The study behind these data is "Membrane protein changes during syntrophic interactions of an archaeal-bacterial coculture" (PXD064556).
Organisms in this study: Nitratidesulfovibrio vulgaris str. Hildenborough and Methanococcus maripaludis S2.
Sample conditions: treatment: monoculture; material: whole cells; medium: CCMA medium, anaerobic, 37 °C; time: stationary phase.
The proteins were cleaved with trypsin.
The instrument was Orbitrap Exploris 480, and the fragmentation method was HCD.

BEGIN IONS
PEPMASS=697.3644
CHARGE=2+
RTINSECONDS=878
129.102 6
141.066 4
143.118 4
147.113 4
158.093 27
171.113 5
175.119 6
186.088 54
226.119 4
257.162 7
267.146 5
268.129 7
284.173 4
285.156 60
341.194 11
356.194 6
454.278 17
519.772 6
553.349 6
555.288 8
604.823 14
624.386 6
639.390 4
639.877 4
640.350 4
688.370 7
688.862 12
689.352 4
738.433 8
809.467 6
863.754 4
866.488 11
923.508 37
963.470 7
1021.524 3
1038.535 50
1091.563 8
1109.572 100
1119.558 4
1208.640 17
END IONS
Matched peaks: [(147.113, "y1 +K"), (284.173, "y2 +H"), (341.194, "y3 +G"), (454.278, "y4 +L"), (553.349, "y5 +V"), (624.386, "y6 +A"), (738.433, "y7 +N"), (809.467, "y8 +A"), (866.488, "y9 +G"), (923.508, "y10 +G"), (1038.535, "y11 +D"), (519.772, "y11++"), (1109.572, "y12 +A"), (555.288, "y12++"), (1208.640, "y13 +V"), (604.823, "y13++"), (186.088, "b2 +NA"), (285.156, "b3 +V"), (356.194, "b4 +A"), (129.102, "y1-H2O"), (1091.563, "y12-H2O"), (267.146, "b3-H2O"), (268.129, "b3-NH3"), (158.093, "a2"), (257.162, "a3"), (143.118, "AV-CO internal"), (171.113, "AV internal")]
Proposed peptide: NAVADGGANAVLGHK
Confidence in the match: confident
Mods: none; Molecular formula: C58H96N20O20; Calculated monoisotopic mass: 1392.7110 Da; Bonds covered: 13 of 14; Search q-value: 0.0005; Taxon: Methanococcus maripaludis; Residues the ladder does not order: N1-A2